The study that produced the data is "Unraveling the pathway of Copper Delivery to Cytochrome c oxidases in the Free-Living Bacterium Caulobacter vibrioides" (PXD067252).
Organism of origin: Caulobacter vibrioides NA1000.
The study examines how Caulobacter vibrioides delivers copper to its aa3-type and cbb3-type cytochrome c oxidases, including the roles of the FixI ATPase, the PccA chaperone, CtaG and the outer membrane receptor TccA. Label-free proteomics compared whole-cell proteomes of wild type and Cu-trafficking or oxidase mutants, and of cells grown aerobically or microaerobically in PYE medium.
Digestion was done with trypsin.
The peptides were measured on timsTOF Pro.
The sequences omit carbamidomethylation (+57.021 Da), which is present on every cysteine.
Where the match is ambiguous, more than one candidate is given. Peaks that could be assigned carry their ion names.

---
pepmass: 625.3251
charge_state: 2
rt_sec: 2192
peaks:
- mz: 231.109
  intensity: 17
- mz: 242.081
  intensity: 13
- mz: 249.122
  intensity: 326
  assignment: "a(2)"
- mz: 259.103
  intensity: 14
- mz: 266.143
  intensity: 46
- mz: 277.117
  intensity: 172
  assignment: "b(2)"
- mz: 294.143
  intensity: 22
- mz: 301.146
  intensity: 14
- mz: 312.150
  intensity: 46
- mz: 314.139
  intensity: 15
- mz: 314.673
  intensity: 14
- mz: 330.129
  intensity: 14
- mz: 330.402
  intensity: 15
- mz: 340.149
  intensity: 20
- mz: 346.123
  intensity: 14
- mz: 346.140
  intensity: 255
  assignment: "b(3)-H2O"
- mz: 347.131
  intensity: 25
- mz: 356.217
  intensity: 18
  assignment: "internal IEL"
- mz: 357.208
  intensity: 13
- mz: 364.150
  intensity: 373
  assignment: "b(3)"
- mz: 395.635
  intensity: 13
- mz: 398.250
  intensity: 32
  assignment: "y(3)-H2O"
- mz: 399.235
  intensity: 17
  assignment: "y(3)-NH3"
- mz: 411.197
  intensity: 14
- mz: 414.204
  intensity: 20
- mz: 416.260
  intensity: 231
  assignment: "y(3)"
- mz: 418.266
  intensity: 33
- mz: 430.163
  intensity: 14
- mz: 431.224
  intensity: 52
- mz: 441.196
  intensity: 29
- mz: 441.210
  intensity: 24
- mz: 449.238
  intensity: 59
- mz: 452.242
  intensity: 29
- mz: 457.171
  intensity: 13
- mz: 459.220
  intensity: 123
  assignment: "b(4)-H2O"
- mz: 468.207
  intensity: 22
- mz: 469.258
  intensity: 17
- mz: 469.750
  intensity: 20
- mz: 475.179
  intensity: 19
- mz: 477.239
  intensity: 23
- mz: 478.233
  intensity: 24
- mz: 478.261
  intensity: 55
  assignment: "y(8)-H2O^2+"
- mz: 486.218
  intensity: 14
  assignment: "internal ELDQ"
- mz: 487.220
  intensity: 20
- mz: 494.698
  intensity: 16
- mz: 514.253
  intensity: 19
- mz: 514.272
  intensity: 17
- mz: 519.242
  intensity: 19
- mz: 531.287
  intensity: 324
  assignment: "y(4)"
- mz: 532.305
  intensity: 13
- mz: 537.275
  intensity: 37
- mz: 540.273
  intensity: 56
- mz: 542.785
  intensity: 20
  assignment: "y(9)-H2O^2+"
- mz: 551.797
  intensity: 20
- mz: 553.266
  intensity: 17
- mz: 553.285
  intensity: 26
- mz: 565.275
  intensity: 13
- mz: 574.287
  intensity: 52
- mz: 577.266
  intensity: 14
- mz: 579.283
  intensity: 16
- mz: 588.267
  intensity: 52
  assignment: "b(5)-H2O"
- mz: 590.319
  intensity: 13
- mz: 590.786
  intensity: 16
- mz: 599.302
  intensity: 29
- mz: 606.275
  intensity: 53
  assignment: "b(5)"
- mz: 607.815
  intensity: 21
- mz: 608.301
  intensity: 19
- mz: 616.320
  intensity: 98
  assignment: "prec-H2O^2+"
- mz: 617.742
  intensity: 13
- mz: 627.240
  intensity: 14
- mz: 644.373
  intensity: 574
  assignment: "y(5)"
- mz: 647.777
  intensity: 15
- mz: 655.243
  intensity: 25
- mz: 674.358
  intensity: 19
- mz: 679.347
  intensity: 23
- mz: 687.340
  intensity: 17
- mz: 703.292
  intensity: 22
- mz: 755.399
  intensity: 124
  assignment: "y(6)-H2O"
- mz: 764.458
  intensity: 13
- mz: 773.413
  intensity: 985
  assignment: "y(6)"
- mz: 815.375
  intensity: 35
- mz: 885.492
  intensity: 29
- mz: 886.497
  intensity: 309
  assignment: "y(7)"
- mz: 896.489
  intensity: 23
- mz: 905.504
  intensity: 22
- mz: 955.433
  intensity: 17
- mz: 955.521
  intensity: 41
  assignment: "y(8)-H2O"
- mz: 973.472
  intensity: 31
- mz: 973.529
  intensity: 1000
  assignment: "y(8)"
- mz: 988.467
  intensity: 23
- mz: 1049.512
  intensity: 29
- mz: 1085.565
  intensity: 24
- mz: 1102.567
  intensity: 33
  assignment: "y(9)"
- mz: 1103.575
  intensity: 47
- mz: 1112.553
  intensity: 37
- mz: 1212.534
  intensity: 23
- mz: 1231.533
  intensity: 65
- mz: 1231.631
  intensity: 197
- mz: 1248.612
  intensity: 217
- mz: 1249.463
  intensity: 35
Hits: {"FESIELDQIR": "99%"}
Mods: none
Molecular formula: C55H88N14O19
Theoretical neutral mass: 1248.6350 Da
Precursor error: +0.5 ppm
Bonds covered: 7 of 9
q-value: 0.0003
Protein: 4-hydroxyphenylpyruvate dioxygenase (CCNA_02616, A0A0H3CB33)
Peptide ends: one end was not made by the enzyme
Order not shown by the fragments: Q8-R10